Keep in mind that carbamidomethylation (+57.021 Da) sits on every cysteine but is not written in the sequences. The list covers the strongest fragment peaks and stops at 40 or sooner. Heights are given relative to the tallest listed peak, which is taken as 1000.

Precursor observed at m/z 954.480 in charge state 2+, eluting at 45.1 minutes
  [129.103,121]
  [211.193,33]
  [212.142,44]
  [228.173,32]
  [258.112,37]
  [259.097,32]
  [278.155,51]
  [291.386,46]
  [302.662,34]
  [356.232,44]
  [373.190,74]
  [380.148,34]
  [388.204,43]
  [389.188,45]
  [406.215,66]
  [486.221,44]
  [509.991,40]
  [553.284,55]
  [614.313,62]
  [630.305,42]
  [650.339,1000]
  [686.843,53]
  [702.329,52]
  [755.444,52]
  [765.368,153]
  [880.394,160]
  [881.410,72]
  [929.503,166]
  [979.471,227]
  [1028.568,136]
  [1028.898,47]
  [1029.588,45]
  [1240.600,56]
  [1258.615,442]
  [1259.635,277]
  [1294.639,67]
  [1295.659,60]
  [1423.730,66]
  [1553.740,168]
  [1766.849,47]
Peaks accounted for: y1-H2O 129.103 | b2 228.173 | int QE 258.112 | int EE 259.097 | y2 278.155 | b3 356.232 | int PFQ 373.190 | y3-H2O 388.204 | y3-NH3 389.188 | y3 406.215 | int VQEE 486.221 | y4 553.284 | b5 614.313 | y5 650.339 | y6 765.368 | y7 880.394 | b15++ 881.410 | b8 929.503 | y8 979.471 | b9 1028.568 | b11-H2O 1240.600 | b11 1258.615 | y11 1294.639
Putative peptide: KVQEETTLVDDPFQMK
Assignment confidence: 99%
Mods: none
Chemical formula: C83H134N20O29S
Calculated mass: 1906.9346 Da
Explained intensity: 74%
Organism: Homo sapiens

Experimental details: Sample source (organism): Homo sapiens. Dissociation method: HCD.